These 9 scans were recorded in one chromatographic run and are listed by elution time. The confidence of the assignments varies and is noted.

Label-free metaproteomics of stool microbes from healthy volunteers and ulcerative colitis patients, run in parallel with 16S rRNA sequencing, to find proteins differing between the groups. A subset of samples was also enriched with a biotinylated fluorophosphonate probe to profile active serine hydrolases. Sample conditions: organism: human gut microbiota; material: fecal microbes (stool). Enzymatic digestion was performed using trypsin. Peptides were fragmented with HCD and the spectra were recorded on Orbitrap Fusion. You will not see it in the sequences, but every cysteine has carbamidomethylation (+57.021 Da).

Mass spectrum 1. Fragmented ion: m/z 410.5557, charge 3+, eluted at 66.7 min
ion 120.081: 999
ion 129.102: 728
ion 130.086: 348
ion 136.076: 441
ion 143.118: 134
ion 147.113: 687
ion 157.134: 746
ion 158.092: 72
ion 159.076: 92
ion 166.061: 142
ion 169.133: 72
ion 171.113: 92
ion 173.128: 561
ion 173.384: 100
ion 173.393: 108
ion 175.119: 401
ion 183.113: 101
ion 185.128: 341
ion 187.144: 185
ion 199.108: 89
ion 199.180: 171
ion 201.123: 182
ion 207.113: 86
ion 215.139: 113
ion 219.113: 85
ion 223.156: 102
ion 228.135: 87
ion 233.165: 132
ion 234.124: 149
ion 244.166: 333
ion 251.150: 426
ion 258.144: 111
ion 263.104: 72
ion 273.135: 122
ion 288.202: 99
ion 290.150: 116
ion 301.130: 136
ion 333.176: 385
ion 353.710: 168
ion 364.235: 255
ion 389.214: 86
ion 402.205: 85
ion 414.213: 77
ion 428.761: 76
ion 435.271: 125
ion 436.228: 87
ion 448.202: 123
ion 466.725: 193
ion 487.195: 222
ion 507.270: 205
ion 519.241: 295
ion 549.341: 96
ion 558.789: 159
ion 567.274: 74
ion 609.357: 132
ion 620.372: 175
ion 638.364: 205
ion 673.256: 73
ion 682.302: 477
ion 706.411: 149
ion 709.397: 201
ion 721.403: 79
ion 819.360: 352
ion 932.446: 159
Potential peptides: no peptide assigned

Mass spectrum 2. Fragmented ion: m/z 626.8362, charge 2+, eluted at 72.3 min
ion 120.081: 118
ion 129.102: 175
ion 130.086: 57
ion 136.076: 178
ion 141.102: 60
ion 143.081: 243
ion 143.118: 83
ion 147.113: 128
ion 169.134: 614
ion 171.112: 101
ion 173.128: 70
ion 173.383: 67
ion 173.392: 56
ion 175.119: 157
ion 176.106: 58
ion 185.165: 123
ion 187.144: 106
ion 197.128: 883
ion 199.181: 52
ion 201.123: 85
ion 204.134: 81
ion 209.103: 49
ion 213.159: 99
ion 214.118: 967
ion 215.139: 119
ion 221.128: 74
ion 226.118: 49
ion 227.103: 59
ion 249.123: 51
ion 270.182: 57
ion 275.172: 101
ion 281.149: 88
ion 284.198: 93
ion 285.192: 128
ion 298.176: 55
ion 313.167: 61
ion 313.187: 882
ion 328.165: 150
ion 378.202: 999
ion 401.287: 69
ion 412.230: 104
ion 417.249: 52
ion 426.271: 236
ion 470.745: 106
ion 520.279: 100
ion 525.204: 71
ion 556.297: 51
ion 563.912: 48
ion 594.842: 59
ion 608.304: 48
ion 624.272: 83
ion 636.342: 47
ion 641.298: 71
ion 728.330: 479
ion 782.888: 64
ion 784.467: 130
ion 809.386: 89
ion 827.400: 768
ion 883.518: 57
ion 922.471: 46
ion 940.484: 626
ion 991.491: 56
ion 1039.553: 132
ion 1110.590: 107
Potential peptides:
#1 (carb)-VAVIVSNDHAGK, probability 90%
Theoretical neutral mass: 1251.6571 Da; Residues the ladder does not order: N7-D8
Annotation: b2 (214.12), b3 (313.19), y8 (827.40), y9 (940.48), y7 (728.33), b1 (143.08), b4 (426.27), y1-H2O (129.10), y10 (1039.55), y1 (147.11), a3 (285.19), internal-VI-CO (185.17), y11 (1110.59), y9++ (470.75), y4 (412.23), y3 (275.17), internal-AV (171.11), y10++ (520.28), internal-VI (213.16), internal-AVI (284.20), y8-H2O (809.39), internal-AV-CO (143.12), y6-NH3 (624.27), y2 (204.13), y6 (641.30), y1-NH3 (130.09), internal-HA (209.10), y9-H2O (922.47)

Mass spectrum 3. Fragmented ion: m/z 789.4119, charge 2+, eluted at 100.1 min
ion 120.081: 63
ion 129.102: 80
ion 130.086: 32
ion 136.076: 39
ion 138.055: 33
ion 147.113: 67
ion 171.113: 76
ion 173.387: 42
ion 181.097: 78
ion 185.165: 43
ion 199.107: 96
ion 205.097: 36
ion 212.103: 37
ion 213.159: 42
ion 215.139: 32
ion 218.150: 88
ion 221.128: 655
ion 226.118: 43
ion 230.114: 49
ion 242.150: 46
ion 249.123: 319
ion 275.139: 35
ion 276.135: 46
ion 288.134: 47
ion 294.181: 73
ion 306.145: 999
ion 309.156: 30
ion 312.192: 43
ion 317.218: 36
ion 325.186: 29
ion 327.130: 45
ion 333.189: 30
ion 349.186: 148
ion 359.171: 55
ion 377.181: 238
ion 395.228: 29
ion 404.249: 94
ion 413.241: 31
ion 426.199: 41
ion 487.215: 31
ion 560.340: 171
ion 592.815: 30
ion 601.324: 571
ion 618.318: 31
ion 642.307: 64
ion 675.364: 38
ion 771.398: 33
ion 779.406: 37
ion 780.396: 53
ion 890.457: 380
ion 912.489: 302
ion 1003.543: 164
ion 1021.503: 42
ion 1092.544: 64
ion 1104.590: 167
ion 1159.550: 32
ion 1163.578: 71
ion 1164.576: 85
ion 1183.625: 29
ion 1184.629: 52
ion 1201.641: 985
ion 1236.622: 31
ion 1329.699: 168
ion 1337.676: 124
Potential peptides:
#1 ASAALAANQALFDGTR via the M+1 peak, probability 40%
#2 LGATMTEIRSLGGGSK, probability 20%
#3 other, probability 40%
Annotation under the best match: y13-H2O (1329.70), y11 isotope (1164.58), y11 (1163.58), y10 (1092.54), imm(F) (120.08), prec-NH3++ (780.40), b3 (230.11), y9 (1021.50), y7 (779.41), b3-H2O (212.10), y3 (333.19)

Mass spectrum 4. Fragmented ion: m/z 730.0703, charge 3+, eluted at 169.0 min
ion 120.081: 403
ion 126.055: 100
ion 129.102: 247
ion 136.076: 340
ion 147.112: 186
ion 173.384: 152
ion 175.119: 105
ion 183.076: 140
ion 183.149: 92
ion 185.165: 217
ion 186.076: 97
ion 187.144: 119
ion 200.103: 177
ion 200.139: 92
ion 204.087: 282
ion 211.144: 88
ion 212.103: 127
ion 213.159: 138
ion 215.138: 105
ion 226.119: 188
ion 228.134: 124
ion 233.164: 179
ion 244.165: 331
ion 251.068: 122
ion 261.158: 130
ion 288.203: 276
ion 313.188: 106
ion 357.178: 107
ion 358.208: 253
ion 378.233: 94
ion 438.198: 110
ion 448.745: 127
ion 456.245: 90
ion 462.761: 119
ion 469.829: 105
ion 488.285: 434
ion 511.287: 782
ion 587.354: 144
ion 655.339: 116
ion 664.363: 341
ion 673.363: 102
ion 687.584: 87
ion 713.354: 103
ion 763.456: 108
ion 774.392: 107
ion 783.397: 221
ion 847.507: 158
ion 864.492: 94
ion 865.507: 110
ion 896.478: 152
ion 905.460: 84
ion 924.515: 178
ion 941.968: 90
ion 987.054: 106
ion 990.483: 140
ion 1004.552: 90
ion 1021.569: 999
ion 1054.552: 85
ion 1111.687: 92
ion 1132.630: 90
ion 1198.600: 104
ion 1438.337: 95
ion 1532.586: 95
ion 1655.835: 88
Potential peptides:
#1 AQLGDAVQLASLPPAGDILPNK, probability 99%
Theoretical neutral mass: 2187.1899 Da; Residues the ladder does not order: A1-Q2, G4-V7, A10-S11, P14-L19
Annotation: y10 (1021.57), y10++ (511.29), y3 (358.21), y1-H2O (129.10), b8 (783.40), internal-PAG (226.12), y1 (147.11), y9 (924.52), b2 (200.10), b9 (896.48), b2-NH3 (183.08), y2 (261.16), y9++ (462.76), b7 (655.34), internal-PPAGD (438.20), internal-LGDA (357.18), b3 (313.19), b11 (1054.55)

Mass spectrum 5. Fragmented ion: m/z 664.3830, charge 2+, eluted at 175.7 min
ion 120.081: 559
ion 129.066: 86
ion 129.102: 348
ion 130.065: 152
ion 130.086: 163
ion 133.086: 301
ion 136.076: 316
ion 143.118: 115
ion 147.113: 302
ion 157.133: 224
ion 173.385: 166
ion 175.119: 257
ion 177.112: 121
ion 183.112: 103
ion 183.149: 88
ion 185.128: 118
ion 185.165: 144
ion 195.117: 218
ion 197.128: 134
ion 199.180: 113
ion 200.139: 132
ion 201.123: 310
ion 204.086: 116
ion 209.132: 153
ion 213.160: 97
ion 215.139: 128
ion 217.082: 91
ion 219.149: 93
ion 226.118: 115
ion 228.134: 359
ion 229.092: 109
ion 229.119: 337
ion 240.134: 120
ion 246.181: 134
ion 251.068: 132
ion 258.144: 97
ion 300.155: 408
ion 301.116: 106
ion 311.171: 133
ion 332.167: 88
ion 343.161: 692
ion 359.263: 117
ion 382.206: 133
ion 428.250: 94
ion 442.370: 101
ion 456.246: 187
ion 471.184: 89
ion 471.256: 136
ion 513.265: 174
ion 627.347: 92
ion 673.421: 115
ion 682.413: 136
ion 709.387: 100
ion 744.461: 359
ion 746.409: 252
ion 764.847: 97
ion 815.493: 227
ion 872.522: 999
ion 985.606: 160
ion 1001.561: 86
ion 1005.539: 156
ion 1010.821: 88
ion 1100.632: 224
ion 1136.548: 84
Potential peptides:
#1 (carb)-AIDLGAANSLLVK, probability 85%
#2 other, probability 15%
Theoretical neutral mass: 1326.7507 Da; Residues the ladder does not order: A1-I2, N8-L10
Annotation: y9 (872.52), b3 (343.16), y7 (744.46), b2 (228.13), y1-H2O (129.10), y1 (147.11), y8 (815.49), y11 (1100.63), b4 (456.25), b5 (513.27), y1-NH3 (130.09), y10 (985.61), y2 (246.18), a2 (200.14), y3 (359.26), y6 (673.42), y9-NH3++ (428.25)

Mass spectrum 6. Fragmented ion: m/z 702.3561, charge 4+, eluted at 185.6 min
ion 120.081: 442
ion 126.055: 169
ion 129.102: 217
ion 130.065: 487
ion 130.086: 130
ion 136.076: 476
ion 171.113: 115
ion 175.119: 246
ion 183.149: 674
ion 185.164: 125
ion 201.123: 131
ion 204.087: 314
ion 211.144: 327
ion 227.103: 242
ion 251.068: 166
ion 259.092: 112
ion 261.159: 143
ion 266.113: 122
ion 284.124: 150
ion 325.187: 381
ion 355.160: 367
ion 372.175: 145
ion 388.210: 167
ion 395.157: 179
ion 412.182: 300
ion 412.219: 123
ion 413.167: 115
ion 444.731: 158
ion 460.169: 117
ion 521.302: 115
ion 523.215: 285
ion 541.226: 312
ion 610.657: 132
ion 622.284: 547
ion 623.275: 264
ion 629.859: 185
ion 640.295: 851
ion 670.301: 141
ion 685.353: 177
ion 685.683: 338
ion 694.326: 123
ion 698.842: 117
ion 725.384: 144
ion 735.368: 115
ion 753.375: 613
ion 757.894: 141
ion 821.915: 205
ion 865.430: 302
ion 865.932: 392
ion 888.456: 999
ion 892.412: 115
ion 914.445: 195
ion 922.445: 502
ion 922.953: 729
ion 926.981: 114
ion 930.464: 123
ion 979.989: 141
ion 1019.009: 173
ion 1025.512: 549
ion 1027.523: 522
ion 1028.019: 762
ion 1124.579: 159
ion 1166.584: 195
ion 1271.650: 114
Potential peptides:
#1 EGPEQVIPINSEELFVHPLWN(hexnac)R, probability 80%
#2 other, probability 20%
Annotation: y5 (888.46), b6 (640.30), y15++ isotope (1028.02), y13++ isotope (922.95), internal-IP-CO (183.15), b7 (753.38), y6 (1025.51), b6-H2O (622.28), y15++ (1027.52), y13++ (922.45), imm(F) (120.08), y12++ isotope (865.93), internal-PIN (325.19), internal-PEQ (355.16), y15+++ isotope (685.68), internal-IP (211.14), b5 (541.23), y12++ (865.43), internal-GPEQ (412.18), b5-H2O (523.22), y1 (175.12), internal-PE (227.10), y11++ (821.92), b4-H2O (395.16), y15+++ (685.35), y15-NH3++ (1019.01), y7 (1124.58), y5++ (444.73), b3 (284.12), internal-EEL (372.18), a7 (725.38), internal-LF (261.16), internal-PINSEE (670.30), internal-PINS (412.22), b3-H2O (266.11), internal-NSEE (460.17), b4 (413.17), b7-H2O (735.37), y8 (1271.65), internal-EE (259.09)

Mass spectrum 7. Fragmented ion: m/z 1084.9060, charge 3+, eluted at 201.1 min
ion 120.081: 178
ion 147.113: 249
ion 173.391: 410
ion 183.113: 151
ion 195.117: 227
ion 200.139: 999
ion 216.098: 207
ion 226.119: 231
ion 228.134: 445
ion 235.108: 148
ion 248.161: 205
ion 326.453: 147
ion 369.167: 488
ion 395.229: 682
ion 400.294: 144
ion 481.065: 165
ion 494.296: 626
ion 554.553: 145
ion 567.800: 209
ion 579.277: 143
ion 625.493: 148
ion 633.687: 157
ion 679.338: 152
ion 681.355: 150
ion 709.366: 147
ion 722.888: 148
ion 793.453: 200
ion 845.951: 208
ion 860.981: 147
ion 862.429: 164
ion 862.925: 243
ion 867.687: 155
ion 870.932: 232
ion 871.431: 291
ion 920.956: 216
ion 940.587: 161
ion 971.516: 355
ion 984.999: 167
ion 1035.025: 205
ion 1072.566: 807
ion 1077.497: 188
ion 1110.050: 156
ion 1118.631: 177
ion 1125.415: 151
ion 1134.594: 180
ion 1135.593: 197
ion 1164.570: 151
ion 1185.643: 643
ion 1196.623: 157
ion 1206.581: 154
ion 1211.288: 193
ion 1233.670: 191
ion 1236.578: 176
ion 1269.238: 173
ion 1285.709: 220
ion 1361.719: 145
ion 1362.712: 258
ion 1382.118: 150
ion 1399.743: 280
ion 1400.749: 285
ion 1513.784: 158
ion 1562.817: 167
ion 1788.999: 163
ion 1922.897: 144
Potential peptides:
#1 NIPTVHPIFVDQLNTYDVITSQYVVFTK via the M+1 peak, probability 90%
Theoretical neutral mass: 3250.6914 Da; Residues the ladder does not order: N1-I2, P3-V10, L13-T15, D17-V18, S21-V24
Annotation: a2 (200.14), y9 (1072.57), y3 (395.23), y10 (1185.64), y4 (494.30), b2 (228.13), y8 (971.52), y12 isotope (1400.75), y12 (1399.74), b12 isotope (1362.71), y1 (147.11), internal-NT (216.10), y2 (248.16), b11 (1233.67), imm(F) (120.08), b10 (1118.63), y13 (1562.82), b12++ (681.36), b12 (1361.72)

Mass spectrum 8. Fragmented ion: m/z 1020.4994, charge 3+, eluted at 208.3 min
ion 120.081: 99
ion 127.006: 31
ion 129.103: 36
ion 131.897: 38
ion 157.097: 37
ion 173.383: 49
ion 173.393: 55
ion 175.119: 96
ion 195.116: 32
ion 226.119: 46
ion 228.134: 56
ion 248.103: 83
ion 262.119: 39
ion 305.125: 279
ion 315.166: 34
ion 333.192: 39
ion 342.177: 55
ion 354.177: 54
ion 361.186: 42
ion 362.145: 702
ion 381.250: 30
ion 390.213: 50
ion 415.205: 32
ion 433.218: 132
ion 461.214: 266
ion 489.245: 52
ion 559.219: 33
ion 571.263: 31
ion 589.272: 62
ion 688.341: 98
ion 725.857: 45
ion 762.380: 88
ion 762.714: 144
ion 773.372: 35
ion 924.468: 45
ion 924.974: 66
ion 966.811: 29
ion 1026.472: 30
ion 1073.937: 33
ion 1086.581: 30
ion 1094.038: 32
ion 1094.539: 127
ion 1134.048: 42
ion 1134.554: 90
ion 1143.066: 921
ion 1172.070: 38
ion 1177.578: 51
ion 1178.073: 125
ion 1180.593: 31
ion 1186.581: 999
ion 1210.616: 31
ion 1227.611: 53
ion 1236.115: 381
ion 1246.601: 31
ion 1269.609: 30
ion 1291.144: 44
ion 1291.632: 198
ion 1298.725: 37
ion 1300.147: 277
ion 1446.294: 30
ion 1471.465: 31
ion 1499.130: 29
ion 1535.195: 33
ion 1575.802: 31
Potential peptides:
#1 (carb)-GFGGVQVSPPNENVAIYNPFRPWWER, probability 40%
#2 other, probability 60%
Annotation: y19++ (1186.58), y18++ (1143.07), b4 (362.15), y20++ (1236.12), b3 (305.13), y21++ (1300.15), b5 (461.21), y21-NH3++ (1291.63), a5 (433.22), y17++ (1094.54), y19-NH3++ (1178.07), imm(F) (120.08), b7 (688.34), y1 (175.12), y18-NH3++ (1134.55), b2 (248.10), y14++ isotope (924.97), b6 (589.27), internal-VQ (228.13), internal-GGVQ (342.18), y20-NH3++ (1227.61), y19-H2O++ (1177.58), y14++ (924.47), y10++ (725.86), y21-H2O++ (1291.14), internal-FGGV (361.19), internal-FGG (262.12), internal-GV (157.10), internal-GV-CO (129.10), y5 (773.37), internal-QVS (315.17), b6-H2O (571.26)

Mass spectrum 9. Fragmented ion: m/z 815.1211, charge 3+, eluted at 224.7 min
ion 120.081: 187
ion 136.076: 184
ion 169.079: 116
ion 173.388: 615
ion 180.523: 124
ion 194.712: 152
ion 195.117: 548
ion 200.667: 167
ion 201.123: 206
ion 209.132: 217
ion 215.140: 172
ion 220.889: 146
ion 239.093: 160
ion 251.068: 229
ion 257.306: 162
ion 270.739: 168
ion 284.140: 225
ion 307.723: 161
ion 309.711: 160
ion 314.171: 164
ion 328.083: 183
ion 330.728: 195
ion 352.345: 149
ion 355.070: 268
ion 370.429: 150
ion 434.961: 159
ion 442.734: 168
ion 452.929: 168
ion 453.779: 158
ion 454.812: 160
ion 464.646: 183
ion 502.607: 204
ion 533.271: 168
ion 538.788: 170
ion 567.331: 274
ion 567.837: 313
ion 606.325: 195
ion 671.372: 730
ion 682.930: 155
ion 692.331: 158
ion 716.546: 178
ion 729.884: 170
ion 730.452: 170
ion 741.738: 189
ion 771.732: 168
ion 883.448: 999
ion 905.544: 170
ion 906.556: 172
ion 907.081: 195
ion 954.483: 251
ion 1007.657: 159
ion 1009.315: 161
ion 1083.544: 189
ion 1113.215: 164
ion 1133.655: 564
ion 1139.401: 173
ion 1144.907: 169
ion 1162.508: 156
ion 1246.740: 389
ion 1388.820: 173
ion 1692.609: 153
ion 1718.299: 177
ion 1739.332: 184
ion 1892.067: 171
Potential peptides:
#1 VLDTLHLLLDLLEAPDPANLEK via the M+1 peak, probability 90%
Theoretical neutral mass: 2441.3417 Da; Residues the ladder does not order: V1-L8, L9-D10, L12-E13, P15-D16, P17-K22
Annotation: y8 (883.45), y6 (671.37), b10 (1133.66), b11 (1246.74), b10++ isotope (567.84), b10++ (567.33), y9 (954.48), b8 (905.54), internal-LEA (314.17)